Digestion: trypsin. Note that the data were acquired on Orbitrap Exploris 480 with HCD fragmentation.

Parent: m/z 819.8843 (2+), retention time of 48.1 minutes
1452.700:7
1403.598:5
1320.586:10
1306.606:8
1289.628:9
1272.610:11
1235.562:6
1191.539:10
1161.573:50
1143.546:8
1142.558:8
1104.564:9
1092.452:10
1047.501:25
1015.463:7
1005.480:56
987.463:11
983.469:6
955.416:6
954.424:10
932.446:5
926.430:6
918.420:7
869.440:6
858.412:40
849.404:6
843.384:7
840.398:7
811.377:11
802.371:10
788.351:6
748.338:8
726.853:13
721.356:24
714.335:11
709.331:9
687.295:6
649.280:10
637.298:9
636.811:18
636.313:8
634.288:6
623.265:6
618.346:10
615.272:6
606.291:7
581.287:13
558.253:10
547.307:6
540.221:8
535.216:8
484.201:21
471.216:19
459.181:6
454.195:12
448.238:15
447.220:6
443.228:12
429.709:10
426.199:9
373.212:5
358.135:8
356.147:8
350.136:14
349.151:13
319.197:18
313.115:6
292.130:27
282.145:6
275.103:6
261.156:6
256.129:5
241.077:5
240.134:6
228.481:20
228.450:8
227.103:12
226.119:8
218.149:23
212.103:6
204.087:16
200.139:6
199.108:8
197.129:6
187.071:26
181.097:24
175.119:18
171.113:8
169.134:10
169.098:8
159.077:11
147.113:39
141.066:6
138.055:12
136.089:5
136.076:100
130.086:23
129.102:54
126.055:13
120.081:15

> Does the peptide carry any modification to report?
No, nothing to report.

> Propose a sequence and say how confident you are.
1. GEYQGVFHCAVETAK: firm

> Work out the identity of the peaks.
120.081 (F immonium) | 129.102 (y1-H2O) | 130.086 (y1-NH3) | 136.076 (Y immonium) | 147.113 (y1) | 159.077 (a2) | 171.113 (int AV) | 187.071 (b2) | 200.139 (y2-H2O) | 218.149 (y2) | 241.077 (int HC) | 292.130 (int YQ) | 319.197 (y3) | 349.151 (int YQG) | 350.136 (b3) | 429.709 (y8++) | 448.238 (y4) | 459.181 (int FHCA) | 535.216 (b5) | 547.307 (y5) | 581.287 (y11++) | 606.291 (a6) | 618.346 (y6) | 634.288 (b6) | 636.313 (y12-H2O++) | 636.811 (y12-NH3++) | 721.356 (y7) | 726.853 (y13++) | 811.377 (parent-NH3++) | 840.398 (y8-H2O) | 858.412 (y8) | 918.420 (b8) | 987.463 (y9-H2O) | 1005.480 (y9) | 1092.452 (b10) | 1104.564 (y10) | 1143.546 (y11-H2O) | 1161.573 (y11) | 1191.539 (b11) | 1272.610 (y12-NH3) | 1289.628 (y12) | 1320.586 (b12) | 1403.598 (b13-H2O) | 1452.700 (y13)

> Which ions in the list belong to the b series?
b2, b3, b5, b6, b8, b10, b11 and b12.